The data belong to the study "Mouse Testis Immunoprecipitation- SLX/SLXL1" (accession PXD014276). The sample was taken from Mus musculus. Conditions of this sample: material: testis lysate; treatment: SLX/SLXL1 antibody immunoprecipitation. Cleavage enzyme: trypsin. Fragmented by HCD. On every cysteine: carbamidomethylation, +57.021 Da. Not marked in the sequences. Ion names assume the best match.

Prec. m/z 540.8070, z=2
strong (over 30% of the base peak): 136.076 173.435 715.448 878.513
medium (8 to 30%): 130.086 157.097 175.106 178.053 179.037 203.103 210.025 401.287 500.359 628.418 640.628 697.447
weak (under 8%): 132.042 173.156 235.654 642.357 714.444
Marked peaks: y3 401.29, y4 500.36, y5 628.42, y6 715.45, y7 878.51, b2 203.10, a2 175.11, imm Y 136.08
Best match: TTYSQVLLR (99%)
Modifications: none | Calculated mass: 1079.5975 Da | Bond coverage: 5 of 8